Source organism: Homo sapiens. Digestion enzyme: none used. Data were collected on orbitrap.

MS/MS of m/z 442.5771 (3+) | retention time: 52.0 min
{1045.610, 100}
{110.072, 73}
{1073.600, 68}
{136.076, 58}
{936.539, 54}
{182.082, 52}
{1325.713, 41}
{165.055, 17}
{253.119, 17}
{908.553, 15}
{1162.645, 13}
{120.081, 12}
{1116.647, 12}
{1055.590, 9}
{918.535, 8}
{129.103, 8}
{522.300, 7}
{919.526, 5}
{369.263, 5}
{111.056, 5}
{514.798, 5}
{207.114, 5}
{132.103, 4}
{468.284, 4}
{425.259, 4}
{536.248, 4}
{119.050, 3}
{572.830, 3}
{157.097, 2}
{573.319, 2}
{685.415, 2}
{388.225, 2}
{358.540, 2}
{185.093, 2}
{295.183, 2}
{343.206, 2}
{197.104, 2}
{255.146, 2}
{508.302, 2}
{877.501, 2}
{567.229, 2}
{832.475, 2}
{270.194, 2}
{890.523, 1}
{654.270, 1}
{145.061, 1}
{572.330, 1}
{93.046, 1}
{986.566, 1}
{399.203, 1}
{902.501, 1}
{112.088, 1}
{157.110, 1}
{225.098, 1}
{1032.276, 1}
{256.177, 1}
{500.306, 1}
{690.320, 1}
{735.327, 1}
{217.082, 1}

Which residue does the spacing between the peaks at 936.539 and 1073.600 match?
Subtraction gives 137.061, which matches the residue mass of histidine (H) (137.059).

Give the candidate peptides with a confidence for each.
RIYRIFSHAY (prob. 99%)

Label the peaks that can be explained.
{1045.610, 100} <a8+>
{110.072, 73} <immonium H>
{1073.600, 68} <b8+>
{136.076, 58} <immonium Y>
{936.539, 54} <b7+>
{182.082, 52} <y1+>
{1325.713, 41} <precursor+>
{165.055, 17} <?>
{253.119, 17} <y2+>
{908.553, 15} <a7+>
{1162.645, 13} <?>
{120.081, 12} <immonium F>
{1116.647, 12} <?>
{1055.590, 9} <b8-H2O+>
{918.535, 8} <b7-H2O+>
{129.103, 8} <?>
{522.300, 7} <?>
{919.526, 5} <b7-NH3+>
{369.263, 5} <?>
{111.056, 5} <?>
{514.798, 5} <?>
{207.114, 5} <?>
{132.103, 4} <?>
{468.284, 4} <?>
{425.259, 4} <b6++>
{536.248, 4} <?>
{119.050, 3} <?>
{572.830, 3} <b9++>
{157.097, 2} <?>
{573.319, 2} <?>
{685.415, 2} <b5-NH3+>
{388.225, 2} <?>
{358.540, 2} <?>
{185.093, 2} <?>
{295.183, 2} <b4++>
{343.206, 2} <?>
{197.104, 2} <internal SH-CO>
{255.146, 2} <?>
{508.302, 2} <?>
{877.501, 2} <?>
{567.229, 2} <?>
{832.475, 2} <?>
{270.194, 2} <b2+>
{890.523, 1} <?>
{654.270, 1} <?>
{145.061, 1} <?>
{572.330, 1} <b4-NH3+>
{93.046, 1} <?>
{986.566, 1} <?>
{399.203, 1} <?>
{902.501, 1} <?>
{112.088, 1} <immonium R-NH3>
{157.110, 1} <?>
{225.098, 1} <internal SH>
{1032.276, 1} <?>
{256.177, 1} <?>
{500.306, 1} <?>
{690.320, 1} <?>
{735.327, 1} <?>
{217.082, 1} <?>